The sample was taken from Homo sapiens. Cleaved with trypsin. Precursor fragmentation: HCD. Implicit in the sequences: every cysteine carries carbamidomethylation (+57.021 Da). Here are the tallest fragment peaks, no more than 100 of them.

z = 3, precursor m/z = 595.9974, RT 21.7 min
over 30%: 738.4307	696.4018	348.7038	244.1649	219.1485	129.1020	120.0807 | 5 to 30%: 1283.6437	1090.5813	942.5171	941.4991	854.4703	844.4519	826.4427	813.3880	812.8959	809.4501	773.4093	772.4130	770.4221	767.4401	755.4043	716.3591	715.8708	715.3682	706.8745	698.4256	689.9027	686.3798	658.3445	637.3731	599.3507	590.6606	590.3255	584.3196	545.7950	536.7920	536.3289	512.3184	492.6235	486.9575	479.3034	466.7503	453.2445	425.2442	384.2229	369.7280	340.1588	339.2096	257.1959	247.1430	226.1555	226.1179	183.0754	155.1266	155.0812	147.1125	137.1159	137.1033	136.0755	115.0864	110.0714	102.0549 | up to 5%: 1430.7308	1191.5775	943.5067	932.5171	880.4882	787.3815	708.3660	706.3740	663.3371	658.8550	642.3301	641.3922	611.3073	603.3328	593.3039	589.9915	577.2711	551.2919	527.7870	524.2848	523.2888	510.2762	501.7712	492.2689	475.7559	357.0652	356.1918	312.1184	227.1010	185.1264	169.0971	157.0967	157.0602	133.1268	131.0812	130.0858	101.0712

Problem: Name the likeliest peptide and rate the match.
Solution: FVKKPASSSSAPQNIPK (confidence 99%)

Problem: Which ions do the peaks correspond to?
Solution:
| m/z | ion |
|---|---|
| 101.07 | immonium Q |
| 120.08 | immonium F |
| 129.10 | y1-H2O |
| 130.09 | y1-NH3 |
| 147.11 | y1 |
| 169.10 | internal PA |
| 219.15 | a2 |
| 226.12 | internal PQ |
| 226.16 | y2-H2O |
| 244.16 | y2 |
| 247.14 | b2 |
| 257.20 | internal KK |
| 340.16 | internal PQN |
| 348.70 | y6²⁺ |
| 356.19 | internal QNI |
| 384.22 | y7²⁺ |
| 453.24 | internal PQNI |
| 501.77 | b10-NH3²⁺ |
| 510.28 | b10²⁺ |
| 536.79 | b11-H2O²⁺ |
| 545.80 | b11²⁺ |
| 589.99 | p-H2O³⁺ |
| 590.33 | p-NH3³⁺ |
| 590.66 | p-NH3³⁺+i |
| 599.35 | y5 |
| 642.33 | y13²⁺ |
| 658.34 | b13²⁺ |
| 696.40 | y6 |
| 706.37 | y14²⁺ |
| 715.37 | b14²⁺ |
| 715.87 | b14²⁺+i |
| 767.44 | y7 |
| 770.42 | y15²⁺ |
| 854.47 | y8 |
| 932.52 | b9 |
| 941.50 | y9 |
| 1090.58 | b11 |
| 1283.64 | y13 |

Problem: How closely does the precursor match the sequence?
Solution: Against the calculated m/z of 596.0001, the error is -4.5 ppm.

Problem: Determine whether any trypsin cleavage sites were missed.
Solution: Total missed: 1 (after K3).

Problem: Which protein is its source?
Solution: Enhancer of mRNA-decapping protein 3 (EDC3, Q96F86), residues 103 to 119.

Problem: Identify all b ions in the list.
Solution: b2, b9, b10, b11, b13 and b14.